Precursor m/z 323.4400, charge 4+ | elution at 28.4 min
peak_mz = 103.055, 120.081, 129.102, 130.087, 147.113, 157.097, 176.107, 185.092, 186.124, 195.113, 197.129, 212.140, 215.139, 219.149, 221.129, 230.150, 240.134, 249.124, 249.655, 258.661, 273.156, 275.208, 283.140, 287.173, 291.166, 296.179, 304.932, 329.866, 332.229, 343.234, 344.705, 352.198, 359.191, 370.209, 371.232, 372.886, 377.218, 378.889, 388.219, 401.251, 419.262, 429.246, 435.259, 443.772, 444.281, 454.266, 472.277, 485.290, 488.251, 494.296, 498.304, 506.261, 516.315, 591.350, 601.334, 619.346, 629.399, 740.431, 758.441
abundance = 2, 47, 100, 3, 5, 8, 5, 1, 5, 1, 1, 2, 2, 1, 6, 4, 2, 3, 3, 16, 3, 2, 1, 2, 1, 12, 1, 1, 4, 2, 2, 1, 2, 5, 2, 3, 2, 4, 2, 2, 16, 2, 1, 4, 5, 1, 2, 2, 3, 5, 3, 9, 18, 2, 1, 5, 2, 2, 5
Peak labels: {"129.10": "a2+", "120.08": "imm. F", "516.32": "y5+", "419.26": "y4+", "258.66": "y5++", "506.26": "FTKE internal", "157.10": "b2+", "221.13": "FT-CO internal", "186.12": "GK internal", "494.30": "y9++", "147.11": "y1+", "370.21": "PSGK internal", "758.44": "y7+", "332.23": "y3+", "378.89": "y10+++", "230.15": "TK internal", "443.77": "y8++", "273.16": "SGK internal", "498.30": "y5-H2O+", "130.09": "y1-NH3+", "249.66": "y5-H2O++", "249.12": "FT internal", "629.40": "y6+", "388.22": "b7++", "359.19": "TKE internal", "472.28": "TKEL internal", "377.22": "FTK internal", "401.25": "y4-H2O+", "275.21": "y2+", "485.29": "y9-H2O++", "740.43": "y7-H2O+", "371.23": "KEL internal", "212.14": "TK-H2O internal", "435.26": "y8-NH3++", "185.09": "PS internal", "329.87": "y9+++"}
Call: GVFTKELPSGKK [99%]
PTMs: none
Theoretical neutral mass: 1289.7343 Da
Mass error: -2.7 ppm
Explained intensity: 84%
Cleavages seen: 10 of 11
Protein match: Peroxiredoxin-6 (PRDX6, P30041)
Location: 205-216
Taxon: Homo sapiens
Precursor neutral mass: 1289.731 Da

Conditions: Species: Homo sapiens. Sample details: strain: K562; material: cytoplasmic fraction; extract: total protein; method: nanoLC-MS/MS Q Exactive Plus, data-dependent; fraction: unfractionated. Protease used: trypsin. Fragment ions were generated by HCD.